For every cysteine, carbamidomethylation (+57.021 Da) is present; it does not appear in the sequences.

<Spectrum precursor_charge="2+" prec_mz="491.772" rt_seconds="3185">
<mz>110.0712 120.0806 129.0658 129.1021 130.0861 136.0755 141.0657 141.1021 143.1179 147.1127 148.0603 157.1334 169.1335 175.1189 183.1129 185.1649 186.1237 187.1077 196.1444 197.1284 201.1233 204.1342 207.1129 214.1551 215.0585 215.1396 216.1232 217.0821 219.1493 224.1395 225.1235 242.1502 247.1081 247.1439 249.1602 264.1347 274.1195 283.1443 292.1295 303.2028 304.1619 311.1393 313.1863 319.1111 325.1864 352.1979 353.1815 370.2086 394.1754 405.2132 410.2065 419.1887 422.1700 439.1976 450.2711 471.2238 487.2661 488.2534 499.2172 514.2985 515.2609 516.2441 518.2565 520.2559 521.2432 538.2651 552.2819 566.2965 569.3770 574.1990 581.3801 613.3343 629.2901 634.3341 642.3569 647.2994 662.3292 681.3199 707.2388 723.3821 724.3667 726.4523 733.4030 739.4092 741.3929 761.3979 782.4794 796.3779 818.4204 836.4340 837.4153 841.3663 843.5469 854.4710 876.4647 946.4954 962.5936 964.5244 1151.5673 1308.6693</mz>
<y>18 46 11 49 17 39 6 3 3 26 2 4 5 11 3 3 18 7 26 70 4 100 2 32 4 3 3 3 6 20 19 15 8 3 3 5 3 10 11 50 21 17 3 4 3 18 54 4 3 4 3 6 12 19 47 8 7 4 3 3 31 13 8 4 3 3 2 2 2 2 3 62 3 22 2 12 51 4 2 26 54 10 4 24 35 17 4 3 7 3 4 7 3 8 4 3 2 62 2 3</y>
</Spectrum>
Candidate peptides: {"QLQYFVGK": "99%"}
Molecular formula: C47H71N11O12 | Monoisotopic mass: 981.5284 Da | Intensity explained: 65% | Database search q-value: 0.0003 | Observed mass: 981.529 Da
Peaks accounted for: 147.1127 (y1), 204.1342 (y2), 303.2028 (y3), 450.2711 (y4), 613.3343 (y5), 741.3929 (y6), 854.4710 (y7), 242.1502 (b2), 370.2086 (b3), 836.4340 (b7), 129.1021 (y1-H2O), 130.0861 (y1-NH3), 186.1237 (y2-H2O), 187.1077 (y2-NH3), 724.3667 (y6-NH3), 224.1395 (b2-H2O), 225.1235 (b2-NH3), 352.1979 (b3-H2O), 353.1815 (b3-NH3), 515.2609 (b4-H2O), 516.2441 (b4-NH3), 662.3292 (b5-H2O), 761.3979 (b6-H2O), 818.4204 (b7-H2O), 214.1551 (a2), 219.1493 (internal FV-CO), 247.1439 (internal FV), 264.1347 (internal QY-CO), 283.1443 (internal YF-CO), 292.1295 (internal QY), 311.1393 (internal YF), 405.2132 (internal LQY), 410.2065 (internal YFV), 439.1976 (internal QYF), 538.2651 (internal QYFV), 552.2819 (internal LQYF), 120.0806 (imm F), 136.0755 (imm Y)

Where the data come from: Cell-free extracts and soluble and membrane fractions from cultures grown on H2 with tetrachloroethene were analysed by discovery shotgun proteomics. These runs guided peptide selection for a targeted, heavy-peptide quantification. The protease here was trypsin. Spectra were acquired on Orbitrap Exploris 480.